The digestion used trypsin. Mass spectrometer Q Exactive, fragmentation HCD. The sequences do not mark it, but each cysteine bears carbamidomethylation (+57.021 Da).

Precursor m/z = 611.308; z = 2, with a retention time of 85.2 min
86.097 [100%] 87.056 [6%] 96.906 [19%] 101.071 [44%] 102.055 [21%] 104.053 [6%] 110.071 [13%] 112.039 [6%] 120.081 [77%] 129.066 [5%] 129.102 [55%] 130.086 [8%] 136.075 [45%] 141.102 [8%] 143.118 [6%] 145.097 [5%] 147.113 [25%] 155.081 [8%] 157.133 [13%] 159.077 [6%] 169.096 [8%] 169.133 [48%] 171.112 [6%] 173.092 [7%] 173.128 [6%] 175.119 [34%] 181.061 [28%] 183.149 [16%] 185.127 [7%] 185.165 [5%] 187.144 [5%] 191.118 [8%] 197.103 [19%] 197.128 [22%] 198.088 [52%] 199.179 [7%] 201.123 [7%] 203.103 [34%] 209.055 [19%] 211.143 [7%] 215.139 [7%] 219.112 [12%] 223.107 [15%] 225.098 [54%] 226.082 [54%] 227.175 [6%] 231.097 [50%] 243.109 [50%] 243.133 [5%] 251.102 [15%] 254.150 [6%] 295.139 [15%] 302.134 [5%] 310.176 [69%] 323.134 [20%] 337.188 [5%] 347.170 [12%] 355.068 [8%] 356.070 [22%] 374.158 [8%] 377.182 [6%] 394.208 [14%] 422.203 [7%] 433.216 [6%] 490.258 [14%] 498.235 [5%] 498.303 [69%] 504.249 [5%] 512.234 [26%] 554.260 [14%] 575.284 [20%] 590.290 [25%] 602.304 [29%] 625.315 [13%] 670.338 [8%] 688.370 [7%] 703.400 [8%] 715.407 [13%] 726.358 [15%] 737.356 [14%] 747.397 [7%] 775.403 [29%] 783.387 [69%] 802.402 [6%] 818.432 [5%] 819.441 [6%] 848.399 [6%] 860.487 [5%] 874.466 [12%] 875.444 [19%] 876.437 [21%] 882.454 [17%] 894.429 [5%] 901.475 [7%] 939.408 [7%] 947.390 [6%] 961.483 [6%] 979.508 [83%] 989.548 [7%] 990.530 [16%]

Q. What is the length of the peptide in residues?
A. It has 11 residues.

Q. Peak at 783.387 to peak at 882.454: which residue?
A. The match is valine (V): gap 99.067, residue mass 99.068.

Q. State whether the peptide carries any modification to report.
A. None to report.

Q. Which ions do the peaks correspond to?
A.
147.113	y1 +K
310.176	y2 +Y
512.234	y4 +SD
625.315	y5 +I
783.387	y7 +GT
882.454	y8 +V
979.508	y9 +P
490.258	y9++
243.109	b2 +QN
129.102	y1-H2O
130.086	y1-NH3
433.216	y8-NH3++
225.098	b2-H2O
226.082	b2-NH3
323.134	b3-NH3
422.203	b4-NH3
894.429	b9-H2O
101.071	a1
602.304	precursor-H2O++
254.150	internal PVG
86.097	imm. L/I
87.056	imm. N
136.075	imm. Y

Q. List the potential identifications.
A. QNPVGTISDYK (99%)

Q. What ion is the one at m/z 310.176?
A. The signal at m/z 310.176 is annotated y2: the last 2 residues (YK), charge 1+.

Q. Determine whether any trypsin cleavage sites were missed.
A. No missed sites.

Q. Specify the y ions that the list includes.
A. y1, y2, y4, y5, y7, y8 and y9.

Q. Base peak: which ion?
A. For m/z 86.097, the assignment is imm. L/I: the immonium ion of leucine or isoleucine.